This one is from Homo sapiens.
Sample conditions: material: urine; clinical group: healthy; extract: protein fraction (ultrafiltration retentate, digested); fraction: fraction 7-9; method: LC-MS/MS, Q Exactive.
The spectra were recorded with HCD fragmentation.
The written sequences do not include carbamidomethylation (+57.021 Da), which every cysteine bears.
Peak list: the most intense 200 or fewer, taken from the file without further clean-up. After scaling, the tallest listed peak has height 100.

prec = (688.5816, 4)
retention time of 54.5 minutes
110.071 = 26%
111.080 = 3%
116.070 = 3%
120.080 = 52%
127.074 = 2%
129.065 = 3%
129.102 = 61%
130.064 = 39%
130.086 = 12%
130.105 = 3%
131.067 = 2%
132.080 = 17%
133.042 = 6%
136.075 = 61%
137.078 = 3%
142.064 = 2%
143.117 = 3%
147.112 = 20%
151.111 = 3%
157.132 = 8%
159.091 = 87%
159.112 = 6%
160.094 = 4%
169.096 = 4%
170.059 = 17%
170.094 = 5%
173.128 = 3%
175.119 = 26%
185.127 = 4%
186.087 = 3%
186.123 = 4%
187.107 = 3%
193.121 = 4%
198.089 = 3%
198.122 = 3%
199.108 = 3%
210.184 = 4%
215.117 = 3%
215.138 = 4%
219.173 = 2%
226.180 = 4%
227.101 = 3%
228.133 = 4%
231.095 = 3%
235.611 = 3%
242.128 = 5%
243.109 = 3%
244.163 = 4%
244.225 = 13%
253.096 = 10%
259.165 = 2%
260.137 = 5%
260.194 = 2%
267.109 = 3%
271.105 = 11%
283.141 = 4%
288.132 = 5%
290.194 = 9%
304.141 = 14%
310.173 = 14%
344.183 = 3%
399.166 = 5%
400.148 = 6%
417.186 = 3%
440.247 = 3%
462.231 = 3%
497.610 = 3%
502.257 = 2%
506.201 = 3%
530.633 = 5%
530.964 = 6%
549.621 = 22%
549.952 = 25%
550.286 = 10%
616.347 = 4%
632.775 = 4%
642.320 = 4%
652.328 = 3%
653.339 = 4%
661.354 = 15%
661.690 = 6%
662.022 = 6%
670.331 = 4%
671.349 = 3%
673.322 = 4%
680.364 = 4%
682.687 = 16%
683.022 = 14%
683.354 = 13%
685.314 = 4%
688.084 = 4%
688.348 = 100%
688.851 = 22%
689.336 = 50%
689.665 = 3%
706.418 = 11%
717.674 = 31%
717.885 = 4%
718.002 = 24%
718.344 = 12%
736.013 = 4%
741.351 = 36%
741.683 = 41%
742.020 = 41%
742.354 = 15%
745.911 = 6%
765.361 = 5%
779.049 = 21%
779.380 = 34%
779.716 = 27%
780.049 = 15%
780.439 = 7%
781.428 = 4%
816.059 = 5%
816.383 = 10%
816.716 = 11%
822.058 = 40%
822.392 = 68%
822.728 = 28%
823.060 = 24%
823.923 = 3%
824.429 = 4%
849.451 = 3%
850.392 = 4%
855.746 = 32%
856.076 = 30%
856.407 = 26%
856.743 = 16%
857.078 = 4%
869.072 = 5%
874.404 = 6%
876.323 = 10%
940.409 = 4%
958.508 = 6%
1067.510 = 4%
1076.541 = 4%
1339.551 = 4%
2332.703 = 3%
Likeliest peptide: WTELAGCTADFRNRDHDTFLAVR
Conf.: high
PTMs: only the fixed ones
Elemental formula: C119H179N37O37S
Calculated mass: 2750.2983 Da
Mass error: -0.4 ppm
Matched intensity: 50%
Bond coverage: 9 of 22
Precursor neutral mass: 2750.297 Da
Annotated peaks:
ion	m/z
y1	175.119
y6	706.418
y8	958.508
y13++	823.923
y13+++	549.621
y18+++	717.674
y19+++	741.351
y20+++	779.049
y21+++	822.058
y22+++	855.746
b2	288.132
y18-NH3++	1067.510
b3-H2O	399.166
a2	260.137
internal TEL	344.183
imm. H	110.071
imm. F	120.080
imm. C(cam)	133.042
imm. W	159.091
imm. W M+1	160.094
y13+++ M+1	549.952
y13+++ M+2	550.286
y18+++ M+1	718.002
y19+++ M+1	741.683
y19+++ M+2	742.020
y19+++ M+3	742.354
y20+++ M+1	779.380
y20+++ M+2	779.716
y20+++ M+3	780.049
y21+++ M+1	822.392
y21+++ M+2	822.728
y21+++ M+3	823.060
y13++ M+1	824.429
y22+++ M+1	856.076
y22+++ M+2	856.407
y22+++ M+3	856.743